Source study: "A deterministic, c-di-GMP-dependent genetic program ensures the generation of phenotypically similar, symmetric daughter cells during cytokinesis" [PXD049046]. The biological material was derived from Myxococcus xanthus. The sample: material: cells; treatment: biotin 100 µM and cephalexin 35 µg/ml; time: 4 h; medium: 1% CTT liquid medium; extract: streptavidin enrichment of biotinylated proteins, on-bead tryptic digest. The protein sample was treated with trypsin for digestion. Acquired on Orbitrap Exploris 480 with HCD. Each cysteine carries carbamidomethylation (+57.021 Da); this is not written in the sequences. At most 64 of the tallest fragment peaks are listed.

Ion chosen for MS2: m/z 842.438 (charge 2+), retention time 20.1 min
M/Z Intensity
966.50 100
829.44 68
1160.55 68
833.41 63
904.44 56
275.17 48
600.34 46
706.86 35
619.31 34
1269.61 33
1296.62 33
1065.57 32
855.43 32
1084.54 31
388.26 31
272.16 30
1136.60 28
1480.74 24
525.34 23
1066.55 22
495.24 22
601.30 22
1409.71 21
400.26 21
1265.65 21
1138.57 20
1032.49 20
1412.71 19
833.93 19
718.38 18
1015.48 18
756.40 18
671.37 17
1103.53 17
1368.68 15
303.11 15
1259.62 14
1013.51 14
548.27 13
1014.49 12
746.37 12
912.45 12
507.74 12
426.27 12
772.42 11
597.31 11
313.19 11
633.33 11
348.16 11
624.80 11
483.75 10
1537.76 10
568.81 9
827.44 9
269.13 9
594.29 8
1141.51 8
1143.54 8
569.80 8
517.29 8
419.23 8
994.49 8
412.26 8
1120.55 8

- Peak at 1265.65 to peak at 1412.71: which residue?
  The spacing comes out at 147.06. That corresponds to phenylalanine (F), residue mass 147.07.

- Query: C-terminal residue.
  Lysine [K].

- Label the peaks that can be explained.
  275.17: y3, 388.26: y4, 600.34: y6, 671.37: y7, 772.42: y8, 829.44: y9, 966.50: y10, 483.75: y10²⁺, 1065.57: y11, 1136.60: y12, 568.81: y12²⁺, 1265.65: y13, 633.33: y13²⁺, 1412.71: y14, 706.86: y14²⁺, 756.40: y15²⁺, 272.16: b3, 419.23: b4, 548.27: b5, 619.31: b6, 718.38: b7, 855.43: b8, 912.45: b9, 1013.51: b10, 1084.54: b11, 1296.62: b13, 1409.71: b14, 1480.74: b15, 1537.76: b16, 601.30: b6-H2O, 827.44: a8, 833.93: precursor-NH3²⁺, 348.16: FEA internal

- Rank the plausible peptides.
  1. TAVFEAVHGTAPDIAGK	99%
Likely co-fragmented peptide: VKPGNPLDTDTMVGAQASNDQLEK [z=3] - 517.29: y4, 746.37: y6, 904.44: y8, 1032.49: y9, 1103.53: y10, 1138.57: b11, 1160.55: y11, 1259.62: y12, 1269.61: b12, 1368.68: b13